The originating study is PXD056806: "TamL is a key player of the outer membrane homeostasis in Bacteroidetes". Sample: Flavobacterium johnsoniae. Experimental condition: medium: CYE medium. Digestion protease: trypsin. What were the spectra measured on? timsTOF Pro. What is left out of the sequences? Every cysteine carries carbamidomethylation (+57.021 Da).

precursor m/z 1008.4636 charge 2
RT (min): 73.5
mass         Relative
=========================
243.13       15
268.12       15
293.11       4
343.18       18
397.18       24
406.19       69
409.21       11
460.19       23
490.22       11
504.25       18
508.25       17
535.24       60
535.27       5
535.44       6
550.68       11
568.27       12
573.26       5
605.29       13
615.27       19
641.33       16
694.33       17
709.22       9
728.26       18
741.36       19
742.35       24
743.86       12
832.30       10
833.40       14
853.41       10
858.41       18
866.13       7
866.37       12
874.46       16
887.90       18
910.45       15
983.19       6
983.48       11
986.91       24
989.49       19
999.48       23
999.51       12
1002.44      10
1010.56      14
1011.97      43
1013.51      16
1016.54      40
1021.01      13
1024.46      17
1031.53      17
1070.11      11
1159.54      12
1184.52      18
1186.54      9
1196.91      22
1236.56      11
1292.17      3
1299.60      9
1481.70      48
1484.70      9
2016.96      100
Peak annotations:
858.41: y7
1184.52: y9
1481.70: y12
741.36: y12(2+)
243.13: b2
406.19: b3
535.24: b4
999.48: precursor-18(2+)
568.27: internal IYYQ
Candidates:
- IEYEPSIYYQYFASDK - fairly confident, 90%
Chemical formula: C96H130N18O30 | Precursor mass error: -3.7 ppm | From protein: Type IX secretion system membrane protein, PorP/SprF family (SAMN05444388_108157, A0A1M5RI41) | Protein positions: 242-257 | Protein's organism: Flavobacterium johnsoniae | Order not fixed by the main ion series: I1-E2, P5-I7, Q10-K16